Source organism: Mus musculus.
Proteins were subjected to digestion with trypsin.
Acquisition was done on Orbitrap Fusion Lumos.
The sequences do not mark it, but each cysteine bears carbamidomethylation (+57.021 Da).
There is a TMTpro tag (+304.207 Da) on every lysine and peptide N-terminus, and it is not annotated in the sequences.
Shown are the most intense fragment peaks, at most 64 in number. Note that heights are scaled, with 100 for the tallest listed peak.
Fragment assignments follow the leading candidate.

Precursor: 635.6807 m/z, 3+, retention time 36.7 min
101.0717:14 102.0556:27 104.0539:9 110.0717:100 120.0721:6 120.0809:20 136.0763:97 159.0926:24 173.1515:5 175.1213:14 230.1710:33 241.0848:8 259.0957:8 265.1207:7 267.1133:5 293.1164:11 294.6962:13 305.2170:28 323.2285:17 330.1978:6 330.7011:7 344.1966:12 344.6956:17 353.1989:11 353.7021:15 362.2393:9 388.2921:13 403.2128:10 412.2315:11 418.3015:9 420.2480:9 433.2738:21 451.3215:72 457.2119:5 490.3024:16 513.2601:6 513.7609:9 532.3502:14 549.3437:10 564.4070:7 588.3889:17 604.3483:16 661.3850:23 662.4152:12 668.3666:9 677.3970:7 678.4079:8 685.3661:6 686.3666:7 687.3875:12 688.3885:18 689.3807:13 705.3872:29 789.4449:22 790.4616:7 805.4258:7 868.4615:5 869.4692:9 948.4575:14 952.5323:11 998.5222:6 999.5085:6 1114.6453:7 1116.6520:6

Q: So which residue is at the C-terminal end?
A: Lysine [K].

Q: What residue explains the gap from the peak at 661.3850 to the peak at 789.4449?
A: They sit 128.0599 apart, and that matches glutamine (Q) (residue mass 128.0586).

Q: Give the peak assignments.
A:
451.3215 → y1
588.3889 → y2
294.6962 → y2²⁺
433.2738 → b1
532.3502 → b2
661.3850 → b3
789.4449 → b4
101.0717 → imm(Q)
102.0556 → imm(E)
104.0539 → imm(M)
110.0717 → imm(H)
120.0809 → imm(F)
136.0763 → imm(Y)
305.2170 → intact tag

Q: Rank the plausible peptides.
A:
#1 QVEQYMSFHK: very strong, 98%

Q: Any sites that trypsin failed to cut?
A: No site was missed.

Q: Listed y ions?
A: y1 and y2.

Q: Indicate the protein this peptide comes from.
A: Potassium/sodium hyperpolarization-activated cyclic nucleotide-gated channel 1 (Hcn1, O88704), residues 402 to 411; it is shared, with other genes numbering 3.